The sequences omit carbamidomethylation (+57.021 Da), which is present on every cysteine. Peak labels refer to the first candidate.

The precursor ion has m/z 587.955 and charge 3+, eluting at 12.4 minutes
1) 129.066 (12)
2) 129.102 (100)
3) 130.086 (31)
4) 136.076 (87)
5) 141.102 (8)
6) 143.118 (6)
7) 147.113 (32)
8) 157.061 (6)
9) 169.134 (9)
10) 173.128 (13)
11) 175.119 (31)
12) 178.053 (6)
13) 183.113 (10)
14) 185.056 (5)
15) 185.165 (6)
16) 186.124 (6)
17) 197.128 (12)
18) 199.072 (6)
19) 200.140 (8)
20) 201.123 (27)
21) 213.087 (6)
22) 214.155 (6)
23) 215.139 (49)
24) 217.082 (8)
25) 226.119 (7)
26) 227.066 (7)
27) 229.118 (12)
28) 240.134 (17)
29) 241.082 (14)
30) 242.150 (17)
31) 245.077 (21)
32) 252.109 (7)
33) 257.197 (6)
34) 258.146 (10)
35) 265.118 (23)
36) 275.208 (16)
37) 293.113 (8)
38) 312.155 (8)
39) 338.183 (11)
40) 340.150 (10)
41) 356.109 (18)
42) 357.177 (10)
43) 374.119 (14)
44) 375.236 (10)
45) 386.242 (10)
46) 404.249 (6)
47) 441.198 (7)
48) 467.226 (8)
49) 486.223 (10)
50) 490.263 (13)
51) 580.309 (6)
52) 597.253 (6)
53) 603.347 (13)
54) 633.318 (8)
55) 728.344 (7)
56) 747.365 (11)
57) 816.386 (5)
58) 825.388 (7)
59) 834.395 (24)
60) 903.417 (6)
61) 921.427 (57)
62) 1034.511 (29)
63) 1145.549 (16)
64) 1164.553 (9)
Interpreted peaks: 129.102 [y1-18], 921.427 [y8], 215.139 [a2], 147.113 [y1], 130.086 [y1-17], 1034.511 [y9], 834.395 [y7], 356.109 [internal-EED-18], 1145.549 [y10-17], 275.208 [y2], 374.119 [internal-EED], 747.365 [y6], 486.223 [internal-EDLQ], 386.242 [y3-18], 357.177 [internal-DLQ], 633.318 [y5], 728.344 [b6], 404.249 [y3], 257.197 [y2-18], 903.417 [y8-18], 816.386 [y7-18]
Putative peptide: IEEDLQISSNNDEKK [very high]
Calculated monoisotopic mass: 1760.8428 Da; Explained intensity: 47%; Bonds covered: 8 of 14; Species: Plasmodium falciparum; Measured neutral mass: 1760.843 Da

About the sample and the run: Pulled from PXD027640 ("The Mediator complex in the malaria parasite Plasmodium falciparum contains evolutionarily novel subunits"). The biological material was derived from Plasmodium falciparum 3D7. The study asks whether Plasmodium falciparum has a Mediator complex. It identifies interaction partners of the conserved Mediator subunit PfMed31 by co-immunoprecipitation of HA-tagged PfMed31 from parasites, followed by mass spectrometry. Only one pull-down run is deposited. The sample: strain: 3D7; genotype: PfMed31 HA-tagged; treatment: bait: PfMed31-HA. Proteins were cut into peptides with trypsin. Mass spectrometer used: Q Exactive.